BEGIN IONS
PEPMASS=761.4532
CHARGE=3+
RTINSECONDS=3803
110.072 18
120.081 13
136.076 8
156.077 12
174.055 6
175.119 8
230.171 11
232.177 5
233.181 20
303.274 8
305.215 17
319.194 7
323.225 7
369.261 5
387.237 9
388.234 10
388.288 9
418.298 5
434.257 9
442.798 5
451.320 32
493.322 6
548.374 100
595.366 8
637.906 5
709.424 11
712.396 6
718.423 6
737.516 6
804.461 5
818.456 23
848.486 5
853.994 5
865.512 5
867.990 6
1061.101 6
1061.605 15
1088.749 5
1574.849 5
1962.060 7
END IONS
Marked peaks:
ion	m/z
y1 +K(tmtpro)	451.320
y2 +P	548.374
y4 +W(diox)V	865.512
b1 +(tmtpro)-K(tmtpro)	737.516
b1++	369.261
b2++ +F	442.798
b3++ +T	493.322
b5++ +FG	595.366
b7++ +LD	709.424
b8++ +W(diox)	818.456
b9++ +V	867.990
y4-NH3	848.486
imm(F)	120.081
cleaved tag	305.215
Suggested sequence: (tmtpro)-K(tmtpro)FTFGLDW(diox)VPK(tmtpro)
Estimated probability: 90%
Mods: a TMTpro tag on the N-terminus, a TMTpro tag on K1, dioxidation on W8 and a TMTpro tag on K11 | Formula: C91[13C]21H171N17[15N]6O26 | Calculated monoisotopic mass: 2281.3292 Da | Error: +3.7 ppm | Matched intensity: 53% | Cleavages seen: 8 of 10 | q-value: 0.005 | Observed mass: 2281.338 Da

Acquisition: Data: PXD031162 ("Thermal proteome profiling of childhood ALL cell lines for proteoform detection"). The sample is from Homo sapiens. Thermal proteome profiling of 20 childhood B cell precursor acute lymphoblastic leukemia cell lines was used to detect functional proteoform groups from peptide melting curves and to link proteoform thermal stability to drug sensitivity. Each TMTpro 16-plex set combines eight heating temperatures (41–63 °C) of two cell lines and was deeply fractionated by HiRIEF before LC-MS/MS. Recorded for this sample: material: cells; health: childhood B cell precursor acute lymphoblastic leukemia; extract: soluble protein after heat treatment; fraction: 55. Proteins were proteolysed with trypsin. Instrument = Q Exactive HF; fragmentation = HCD.